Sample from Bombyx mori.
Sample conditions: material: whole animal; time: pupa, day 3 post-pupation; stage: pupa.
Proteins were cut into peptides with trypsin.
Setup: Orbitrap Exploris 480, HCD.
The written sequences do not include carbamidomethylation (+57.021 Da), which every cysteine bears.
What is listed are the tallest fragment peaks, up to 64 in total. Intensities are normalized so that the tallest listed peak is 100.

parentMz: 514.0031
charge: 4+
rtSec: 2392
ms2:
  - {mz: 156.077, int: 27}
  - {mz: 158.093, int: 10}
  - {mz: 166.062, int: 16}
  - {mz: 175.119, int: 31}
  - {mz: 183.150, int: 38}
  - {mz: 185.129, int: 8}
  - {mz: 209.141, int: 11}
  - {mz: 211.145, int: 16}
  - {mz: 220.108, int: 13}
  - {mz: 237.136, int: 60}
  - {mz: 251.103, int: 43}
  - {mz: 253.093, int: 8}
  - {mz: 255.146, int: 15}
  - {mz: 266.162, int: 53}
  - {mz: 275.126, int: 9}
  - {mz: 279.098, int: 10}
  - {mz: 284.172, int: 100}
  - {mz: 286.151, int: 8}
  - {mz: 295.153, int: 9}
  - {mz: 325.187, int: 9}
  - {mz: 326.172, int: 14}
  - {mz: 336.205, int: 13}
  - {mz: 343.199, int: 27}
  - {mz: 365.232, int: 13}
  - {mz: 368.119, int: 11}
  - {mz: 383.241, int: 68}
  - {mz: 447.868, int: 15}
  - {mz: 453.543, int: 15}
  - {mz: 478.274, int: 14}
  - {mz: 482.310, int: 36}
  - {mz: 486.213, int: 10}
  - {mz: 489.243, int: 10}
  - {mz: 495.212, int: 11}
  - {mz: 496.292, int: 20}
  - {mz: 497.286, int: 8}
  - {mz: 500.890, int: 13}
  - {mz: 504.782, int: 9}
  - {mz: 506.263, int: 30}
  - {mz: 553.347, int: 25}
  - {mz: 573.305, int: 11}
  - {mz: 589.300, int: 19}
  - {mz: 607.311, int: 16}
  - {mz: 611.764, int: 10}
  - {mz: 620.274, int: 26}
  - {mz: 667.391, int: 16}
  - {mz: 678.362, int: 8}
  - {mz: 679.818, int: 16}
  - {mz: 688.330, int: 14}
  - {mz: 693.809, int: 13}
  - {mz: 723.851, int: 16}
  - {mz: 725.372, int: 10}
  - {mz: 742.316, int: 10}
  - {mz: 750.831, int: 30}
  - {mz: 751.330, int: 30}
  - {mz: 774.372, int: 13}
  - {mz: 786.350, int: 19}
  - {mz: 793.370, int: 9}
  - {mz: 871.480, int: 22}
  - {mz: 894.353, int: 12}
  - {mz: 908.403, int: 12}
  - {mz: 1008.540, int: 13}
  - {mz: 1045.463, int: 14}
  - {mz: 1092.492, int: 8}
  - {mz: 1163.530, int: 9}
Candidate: KVDYTADDHHGFNAVVHK
Certainty: 0.99
Precursor mass error: +1.0 ppm | Intensity explained: 74% | Cleavages seen: 14 of 17 | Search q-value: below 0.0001 | Taxon: Bombyx mori | Residues whose order the peaks leave open: K1-D3, H17-K18
Peaks accounted for:
284.172 → y2
383.241 → y3
237.136 → internal VH
266.162 → y2-H2O
251.103 → internal DY-CO
482.310 → y4
751.330 → b13++ 13C
750.831 → b13++
506.263 → b4
343.199 → b3
620.274 → b11++
553.347 → y5
871.480 → y8
589.300 → b5-H2O
786.350 → b14++
723.851 → y13++
607.311 → b5
679.818 → y12-NH3++
211.145 → b2-NH3
667.391 → y6
326.172 → b3-NH3
688.330 → y12++
1045.463 → b9
1008.540 → y9
774.372 → y14++
500.890 → b13+++
693.809 → b12++
365.232 → y3-H2O
336.205 → internal VVH
908.403 → b8
209.141 → internal VH-CO
573.305 → y10++
368.119 → internal DDH
611.764 → b11-NH3++
279.098 → internal DY
742.316 → b13-NH3++
295.153 → b5-H2O++
325.187 → b3-H2O
793.370 → b7
275.126 → internal HH
253.093 → internal DH